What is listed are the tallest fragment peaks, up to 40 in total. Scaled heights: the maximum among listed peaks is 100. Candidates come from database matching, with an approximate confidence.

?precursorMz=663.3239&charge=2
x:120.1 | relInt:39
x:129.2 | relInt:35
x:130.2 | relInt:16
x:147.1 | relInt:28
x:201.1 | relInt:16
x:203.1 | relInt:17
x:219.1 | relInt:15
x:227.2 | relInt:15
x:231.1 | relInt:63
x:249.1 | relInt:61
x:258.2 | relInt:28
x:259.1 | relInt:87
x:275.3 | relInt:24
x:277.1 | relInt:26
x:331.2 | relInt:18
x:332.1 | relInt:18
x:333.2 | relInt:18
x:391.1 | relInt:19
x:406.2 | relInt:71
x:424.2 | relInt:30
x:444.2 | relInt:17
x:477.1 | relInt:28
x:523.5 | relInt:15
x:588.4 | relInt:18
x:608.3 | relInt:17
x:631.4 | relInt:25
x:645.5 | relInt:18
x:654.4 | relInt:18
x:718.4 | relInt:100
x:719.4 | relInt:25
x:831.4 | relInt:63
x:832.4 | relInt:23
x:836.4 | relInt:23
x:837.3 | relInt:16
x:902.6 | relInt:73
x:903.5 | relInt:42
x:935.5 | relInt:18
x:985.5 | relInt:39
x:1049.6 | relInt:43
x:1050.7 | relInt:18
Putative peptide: none found

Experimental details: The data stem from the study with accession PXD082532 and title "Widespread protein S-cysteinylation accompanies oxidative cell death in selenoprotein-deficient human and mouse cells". The study covers Homo sapiens and Mus musculus. The study asks whether disrupting selenocysteine metabolism upstream of GPX4 drives oxidative cell death, measuring protein S-cysteinylation. PSTK-knockout human HT-1080 cells and Txnrd1-knockout mouse Pfa1 cells were treated with or without buthionine sulfoximine to deplete glutathione, in the presence of liproxstatin-1, and cysteinylated, NEM-capped and unmodified cysteines were quantified in the same run. In situ TCA precipitation, lysis with NEM thiol blocking, acetone re-precipitation, in-gel trypsin digestion; C18 nanoLC 130-min gradient, Orbitrap Fusion Lumos with FAIMS (-40/-55/-70 V), DDA with HCD and ion-trap MS2. The sample: extract: in-gel tryptic digest. Enzyme: trypsin. Data were collected with HCD fragmentation on Orbitrap Fusion Lumos. The fragment scans are low resolution (about ±0.5 m/z).